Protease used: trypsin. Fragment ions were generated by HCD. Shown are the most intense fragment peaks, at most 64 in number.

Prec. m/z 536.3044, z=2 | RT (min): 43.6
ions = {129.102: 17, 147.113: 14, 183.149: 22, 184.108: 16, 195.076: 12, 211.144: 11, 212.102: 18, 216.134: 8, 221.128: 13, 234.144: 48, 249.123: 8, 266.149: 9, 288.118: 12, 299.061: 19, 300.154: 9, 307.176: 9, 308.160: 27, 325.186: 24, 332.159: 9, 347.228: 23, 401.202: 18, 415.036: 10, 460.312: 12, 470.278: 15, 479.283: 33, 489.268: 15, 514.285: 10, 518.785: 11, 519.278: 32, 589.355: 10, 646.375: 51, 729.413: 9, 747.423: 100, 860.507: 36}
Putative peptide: NPLTGEIISK (99%)
Precursor error: -2.7 ppm | Matched intensity: 80% | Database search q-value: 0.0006 | Observed mass: 1070.594 Da
Ions assigned: 747.423 (y7) | 646.375 (y6) | 234.144 (y2) | 860.507 (y8) | 479.283 (y9++) | 308.160 (b3-NH3) | 325.186 (b3) | 347.228 (y3) | 183.149 (int(PL-CO)) | 212.102 (b2) | 401.202 (int(LTGE)) | 129.102 (y1-H2O) | 184.108 (a2) | 470.278 (y9-H2O++) | 147.113 (y1) | 195.076 (b2-NH3) | 460.312 (y4) | 288.118 (int(TGE)) | 211.144 (int(PL)) | 589.355 (y5) | 300.154 (int(GEI)) | 307.176 (b3-H2O) | 729.413 (y7-H2O) | 216.134 (y2-H2O)